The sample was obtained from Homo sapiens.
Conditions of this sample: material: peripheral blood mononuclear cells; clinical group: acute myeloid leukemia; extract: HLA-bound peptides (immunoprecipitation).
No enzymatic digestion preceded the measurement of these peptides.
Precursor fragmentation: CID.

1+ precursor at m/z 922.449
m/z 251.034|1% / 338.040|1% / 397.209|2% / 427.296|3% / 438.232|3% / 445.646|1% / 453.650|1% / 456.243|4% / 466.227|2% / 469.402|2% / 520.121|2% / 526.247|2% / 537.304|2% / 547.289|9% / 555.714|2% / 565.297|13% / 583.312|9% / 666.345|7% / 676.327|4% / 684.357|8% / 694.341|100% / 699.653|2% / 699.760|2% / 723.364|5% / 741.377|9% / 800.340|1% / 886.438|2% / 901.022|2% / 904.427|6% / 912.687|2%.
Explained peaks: 526.247 is y5, 694.341 is y7, 397.209 is b4, 583.312 is b6, 684.357 is b7, 741.377 is b8, 676.327 is y7-H2O, 466.227 is b5-H2O, 565.297 is b6-H2O, 666.345 is b7-H2O, 723.364 is b8-H2O, 456.243 is int. PASVT
Proposed peptide: EVPASVTGY, probability 99%
PTMs: none; Molecular formula: C41H63N9O15; Monoisotopic mass: 921.4444 Da; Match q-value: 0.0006; Protein: Alpha-adducin (ADD1, P35611); Position in protein: 411-419